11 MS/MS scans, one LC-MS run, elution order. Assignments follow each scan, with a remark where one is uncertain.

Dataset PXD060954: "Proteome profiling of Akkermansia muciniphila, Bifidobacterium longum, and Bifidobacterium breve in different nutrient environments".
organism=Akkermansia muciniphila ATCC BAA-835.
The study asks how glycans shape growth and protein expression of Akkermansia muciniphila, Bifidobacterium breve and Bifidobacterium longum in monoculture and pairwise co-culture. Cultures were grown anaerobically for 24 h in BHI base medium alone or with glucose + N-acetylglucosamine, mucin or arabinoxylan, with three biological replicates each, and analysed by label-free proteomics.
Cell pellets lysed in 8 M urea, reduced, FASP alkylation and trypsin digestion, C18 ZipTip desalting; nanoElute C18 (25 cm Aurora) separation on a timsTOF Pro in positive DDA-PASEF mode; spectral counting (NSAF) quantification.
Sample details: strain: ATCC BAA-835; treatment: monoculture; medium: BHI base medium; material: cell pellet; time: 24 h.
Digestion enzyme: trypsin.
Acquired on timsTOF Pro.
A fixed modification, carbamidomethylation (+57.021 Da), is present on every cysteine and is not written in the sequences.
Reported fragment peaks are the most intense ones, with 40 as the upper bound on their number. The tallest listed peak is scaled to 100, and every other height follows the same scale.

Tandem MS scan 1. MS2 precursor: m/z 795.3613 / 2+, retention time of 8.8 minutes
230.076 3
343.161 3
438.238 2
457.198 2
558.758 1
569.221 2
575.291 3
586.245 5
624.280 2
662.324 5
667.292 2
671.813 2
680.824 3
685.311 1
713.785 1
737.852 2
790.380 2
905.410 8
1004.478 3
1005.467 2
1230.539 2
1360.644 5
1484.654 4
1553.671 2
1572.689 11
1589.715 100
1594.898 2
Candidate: DNLNEVDQSHYQK [firm]
Modified residues: none
Calculated monoisotopic mass: 1588.7118 Da
Intensity explained: 88%
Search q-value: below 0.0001
Fragment matches: 1589.715 = parent, 905.410 = y(7), 586.245 = b(5), 1360.644 = y(11), 662.324 = y(5), 230.076 = b(2), 680.824 = y(11)++, 575.291 = y(4), 343.161 = b(3), 1004.478 = y(8), 737.852 = y(12)++, 790.380 = y(6), 624.280 = y(10)++, 457.198 = b(4), 1230.539 = y(10)-NH3, 569.221 = b(5)-NH3, 671.813 = y(11)-H2O++, 438.238 = y(3), 667.292 = b(6)-H2O, 685.311 = b(6), 713.785 = b(12)-NH3++, 558.758 = y(9)-NH3++

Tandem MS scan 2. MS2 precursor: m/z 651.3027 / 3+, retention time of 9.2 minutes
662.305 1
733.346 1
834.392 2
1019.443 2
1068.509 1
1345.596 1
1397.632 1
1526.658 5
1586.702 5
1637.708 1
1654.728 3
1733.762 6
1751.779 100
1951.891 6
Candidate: SLPQEEEAPHTAGTAEER [good]
Modified residues: none
Calculated monoisotopic mass: 1950.8919 Da
Intensity explained: 94%
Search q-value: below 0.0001
Fragment matches: 1751.779 = y(16), 1951.891 = parent, 1733.762 = y(16)-H2O, 1526.658 = y(14), 1654.728 = y(15), 834.392 = y(8), 733.346 = y(7), 1068.509 = y(10), 662.305 = y(6), 1397.632 = y(13), 1637.708 = y(15)-NH3

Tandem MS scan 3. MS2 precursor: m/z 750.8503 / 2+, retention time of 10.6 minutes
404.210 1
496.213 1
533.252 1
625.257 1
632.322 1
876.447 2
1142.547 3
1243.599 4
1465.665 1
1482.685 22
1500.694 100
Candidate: EQTHEMLVEAGEK [good]
Modified residues: none
Calculated monoisotopic mass: 1499.6926 Da
Intensity explained: 83%
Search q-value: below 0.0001
Fragment matches: 1500.694 = parent, 1243.599 = y(11), 1142.547 = y(10), 876.447 = y(8), 404.210 = y(4), 533.252 = y(5), 625.257 = b(5), 632.322 = y(6), 496.213 = b(4)

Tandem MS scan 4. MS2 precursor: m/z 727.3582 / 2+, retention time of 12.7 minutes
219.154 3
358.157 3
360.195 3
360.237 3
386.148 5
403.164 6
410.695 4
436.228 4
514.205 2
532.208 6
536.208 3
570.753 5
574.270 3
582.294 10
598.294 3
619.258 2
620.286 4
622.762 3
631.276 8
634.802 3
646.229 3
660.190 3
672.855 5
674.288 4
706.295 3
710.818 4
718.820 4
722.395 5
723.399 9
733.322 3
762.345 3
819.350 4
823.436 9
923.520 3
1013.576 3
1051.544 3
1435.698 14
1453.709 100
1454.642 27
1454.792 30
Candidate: CLEEVTPEHLAR [good]
Modified residues: only the fixed ones
Calculated monoisotopic mass: 1452.7031 Da
Intensity explained: 46%
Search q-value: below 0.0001
Fragment matches: 1453.709 = parent, 582.294 = y(10)-NH3++, 823.436 = y(7), 631.276 = b(5), 532.208 = b(4), 403.164 = b(3), 722.395 = y(6), 1051.544 = y(9)

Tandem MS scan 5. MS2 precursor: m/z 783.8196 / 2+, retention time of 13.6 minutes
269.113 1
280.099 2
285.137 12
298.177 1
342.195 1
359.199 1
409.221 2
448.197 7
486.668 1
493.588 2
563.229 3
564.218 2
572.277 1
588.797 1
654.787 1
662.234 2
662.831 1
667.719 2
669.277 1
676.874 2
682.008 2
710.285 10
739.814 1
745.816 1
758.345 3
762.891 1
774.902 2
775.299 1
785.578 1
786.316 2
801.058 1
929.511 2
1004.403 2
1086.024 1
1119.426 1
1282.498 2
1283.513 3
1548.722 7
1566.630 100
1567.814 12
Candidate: FHYDMDGEYYAR [firm]
Modified residues: none
Calculated monoisotopic mass: 1565.6245 Da
Intensity explained: 72%
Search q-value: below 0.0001
Fragment matches: 1566.630 = parent, 285.137 = b(2), 710.285 = y(11)++, 448.197 = b(3), 758.345 = y(6), 563.229 = b(4), 1004.403 = y(8), 409.221 = y(3), 1282.498 = y(10), 1119.426 = y(9), 572.277 = y(4), 775.299 = parent-NH3++

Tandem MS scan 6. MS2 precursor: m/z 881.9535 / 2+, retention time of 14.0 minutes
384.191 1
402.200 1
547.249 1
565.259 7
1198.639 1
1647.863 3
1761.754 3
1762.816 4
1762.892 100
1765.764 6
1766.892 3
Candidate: DGTKYPEQATVVAIDR [tentative]
Fragment matches: 1762.892 = parent, 565.259 = b(5), 1647.863 = y(15), 1198.639 = y(11), 547.249 = b(5)-H2O, 402.200 = b(4), 384.191 = b(4)-H2O

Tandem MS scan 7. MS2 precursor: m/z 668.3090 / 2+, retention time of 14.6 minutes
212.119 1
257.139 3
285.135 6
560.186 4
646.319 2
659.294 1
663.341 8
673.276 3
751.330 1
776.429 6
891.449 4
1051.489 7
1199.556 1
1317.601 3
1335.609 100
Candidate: HFCDLPEYVR [good]
Modified residues: only the fixed ones
Calculated monoisotopic mass: 1334.6078 Da
Intensity explained: 96%
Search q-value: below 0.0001
Fragment matches: 1335.609 = parent, 663.341 = y(5), 1051.489 = y(8), 285.135 = b(2), 776.429 = y(6), 560.186 = b(4), 891.449 = y(7), 257.139 = a(2), 673.276 = b(5), 646.319 = y(5)-NH3, 659.294 = parent-H2O++

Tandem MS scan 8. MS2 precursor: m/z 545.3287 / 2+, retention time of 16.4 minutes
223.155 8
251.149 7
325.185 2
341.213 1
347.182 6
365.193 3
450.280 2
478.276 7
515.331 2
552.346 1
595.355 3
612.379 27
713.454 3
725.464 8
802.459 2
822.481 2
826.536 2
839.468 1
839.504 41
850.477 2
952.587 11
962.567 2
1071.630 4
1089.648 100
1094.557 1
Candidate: HINLPGVALR [firm]
Modified residues: none
Calculated monoisotopic mass: 1088.6455 Da
Intensity explained: 93%
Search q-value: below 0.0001
Fragment matches: 1089.648 = parent, 839.504 = y(8), 612.379 = y(6), 952.587 = y(9), 223.155 = a(2), 725.464 = y(7), 251.149 = b(2), 478.276 = b(4), 347.182 = b(3)-H2O, 365.193 = b(3), 595.355 = y(6)-NH3, 450.280 = a(4), 822.481 = y(8)-NH3, 802.459 = b(8), 515.331 = y(5), 325.185 = int(NLP)

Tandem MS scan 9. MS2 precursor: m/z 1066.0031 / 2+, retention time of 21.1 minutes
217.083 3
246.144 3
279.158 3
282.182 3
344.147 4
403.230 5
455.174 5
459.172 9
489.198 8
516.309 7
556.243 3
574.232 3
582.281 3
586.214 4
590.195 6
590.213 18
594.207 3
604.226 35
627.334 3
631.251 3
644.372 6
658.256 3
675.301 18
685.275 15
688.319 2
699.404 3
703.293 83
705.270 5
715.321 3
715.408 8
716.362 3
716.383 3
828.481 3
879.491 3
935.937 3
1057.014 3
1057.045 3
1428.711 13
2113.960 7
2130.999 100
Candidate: MIDEDVPCEDVLAQLNAAK [good]
Modified residues: only the fixed ones
Calculated monoisotopic mass: 2129.9973 Da
Intensity explained: 78%
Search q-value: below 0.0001
Fragment matches: 2130.999 = parent, 703.293 = b(6), 604.226 = b(5), 675.301 = a(6), 685.275 = b(6)-H2O, 1428.711 = y(13), 459.172 = int(DEDV), 489.198 = b(4), 715.408 = y(7), 516.309 = y(5), 644.372 = y(6), 403.230 = y(4), 586.214 = b(5)-H2O, 344.147 = int(EDV), 627.334 = y(6)-NH3, 828.481 = y(8), 1057.014 = parent-H2O++

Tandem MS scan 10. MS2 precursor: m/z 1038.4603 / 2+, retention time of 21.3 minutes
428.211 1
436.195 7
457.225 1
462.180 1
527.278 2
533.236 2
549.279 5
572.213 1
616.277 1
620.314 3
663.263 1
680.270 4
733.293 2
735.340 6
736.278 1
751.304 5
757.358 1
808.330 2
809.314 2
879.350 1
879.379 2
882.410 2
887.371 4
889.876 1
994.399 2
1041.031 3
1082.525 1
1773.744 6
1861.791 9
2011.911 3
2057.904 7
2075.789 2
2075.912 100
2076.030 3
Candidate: TLSCAM[Oxidation]AGADSLFDAICTR [firm]
Modified residues: oxidation on M6
Calculated monoisotopic mass: 2074.9122 Da
Intensity explained: 78%
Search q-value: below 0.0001
Fragment matches: 2075.912 = parent, 1861.791 = y(17), 436.195 = y(3), 735.340 = y(6), 751.304 = b(7), 549.279 = y(4), 680.270 = b(6), 620.314 = y(5), 882.410 = y(7), 733.293 = b(7)-H2O, 994.399 = b(10), 533.236 = b(5), 808.330 = b(8), 1082.525 = y(9), 616.277 = b(6)-CH4SO

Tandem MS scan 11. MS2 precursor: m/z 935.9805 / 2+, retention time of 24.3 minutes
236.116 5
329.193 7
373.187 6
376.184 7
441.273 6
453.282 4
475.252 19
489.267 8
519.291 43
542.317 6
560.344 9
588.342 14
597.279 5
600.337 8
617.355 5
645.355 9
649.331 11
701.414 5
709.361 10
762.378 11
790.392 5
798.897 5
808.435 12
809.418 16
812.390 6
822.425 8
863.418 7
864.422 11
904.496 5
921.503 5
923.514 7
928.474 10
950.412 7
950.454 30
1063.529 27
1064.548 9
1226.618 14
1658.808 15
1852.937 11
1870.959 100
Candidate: VLFDLGYLSTNEPFQK [firm]
Modified residues: none
Calculated monoisotopic mass: 1869.9513 Da
Intensity explained: 66%
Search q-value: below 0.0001
Fragment matches: 1870.959 = parent, 519.291 = y(4), 950.454 = y(8), 1063.529 = y(9), 475.252 = b(4), 1658.808 = y(14), 588.342 = b(5), 1226.618 = y(10), 808.435 = b(7), 762.378 = y(6), 645.355 = b(6), 560.344 = a(5), 489.267 = int(LFDL), 863.418 = y(7), 376.184 = int(LFD), 373.187 = int(PFQ), 921.503 = b(8)